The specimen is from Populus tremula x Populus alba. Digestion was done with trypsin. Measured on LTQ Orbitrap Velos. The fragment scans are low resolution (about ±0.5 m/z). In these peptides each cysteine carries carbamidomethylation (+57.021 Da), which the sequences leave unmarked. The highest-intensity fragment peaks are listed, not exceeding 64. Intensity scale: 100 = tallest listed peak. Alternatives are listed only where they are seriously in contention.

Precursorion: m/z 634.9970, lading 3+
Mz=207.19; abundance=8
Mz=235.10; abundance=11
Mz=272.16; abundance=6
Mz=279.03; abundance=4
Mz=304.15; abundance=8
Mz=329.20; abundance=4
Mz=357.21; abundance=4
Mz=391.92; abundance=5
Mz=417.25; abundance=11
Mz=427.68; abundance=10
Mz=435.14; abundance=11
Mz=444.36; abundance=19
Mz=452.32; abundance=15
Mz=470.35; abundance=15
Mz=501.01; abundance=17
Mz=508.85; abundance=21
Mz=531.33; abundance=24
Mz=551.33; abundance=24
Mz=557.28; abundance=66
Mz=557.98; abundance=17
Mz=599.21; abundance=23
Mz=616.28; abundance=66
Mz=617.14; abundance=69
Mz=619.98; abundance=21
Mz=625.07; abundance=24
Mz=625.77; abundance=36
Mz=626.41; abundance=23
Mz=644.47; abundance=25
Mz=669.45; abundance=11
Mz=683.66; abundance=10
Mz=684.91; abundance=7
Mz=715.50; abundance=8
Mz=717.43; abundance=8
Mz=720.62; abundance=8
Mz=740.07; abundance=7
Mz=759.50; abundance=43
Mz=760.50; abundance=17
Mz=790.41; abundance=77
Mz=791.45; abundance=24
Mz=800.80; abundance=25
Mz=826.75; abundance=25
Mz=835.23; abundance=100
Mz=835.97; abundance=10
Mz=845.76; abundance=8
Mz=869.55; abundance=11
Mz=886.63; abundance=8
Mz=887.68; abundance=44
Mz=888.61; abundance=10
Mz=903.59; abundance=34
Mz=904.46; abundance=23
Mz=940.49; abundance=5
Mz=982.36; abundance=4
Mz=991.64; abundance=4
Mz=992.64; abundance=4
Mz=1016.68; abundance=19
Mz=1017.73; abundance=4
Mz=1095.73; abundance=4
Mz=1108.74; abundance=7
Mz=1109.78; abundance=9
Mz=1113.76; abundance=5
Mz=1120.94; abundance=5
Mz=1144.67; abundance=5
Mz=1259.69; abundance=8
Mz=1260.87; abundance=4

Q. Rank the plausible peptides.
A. {"AYPCQGILLQDINLER": "99%"}

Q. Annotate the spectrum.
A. 835.23: y(14) 2+, 790.41: b(7), 557.28: y(9) 2+, 887.68: y(7), 759.50: y(6), 903.59: b(8), 644.47: y(5), 800.80: b(14) 2+, 531.33: y(4), 791.45: b(7) M+1, 904.46: b(8) M+1, 626.41: y(5)-H2O, 508.85: b(9) 2+, 1016.68: b(9), 444.36: y(7) 2+, 501.01: y(8) 2+, 760.50: y(6) M+1, 452.32: b(8) 2+, 869.55: y(7)-H2O, 417.25: y(3), 235.10: b(2), 888.61: y(7) M+1, 304.15: y(2), 207.19: a(2), 1259.69: b(11), 1144.67: b(10), 1113.76: y(9), 1260.87: b(11) M+1, 1017.73: b(9) M+1, 1095.73: y(9)-H2O

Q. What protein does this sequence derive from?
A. Glycolipid transfer protein domain-containing protein (POPTR_016G054800v4, A0A2K1XB67, Populus trichocarpa), residues 412 to 427; the same sequence is also encoded elsewhere (other genes: 2).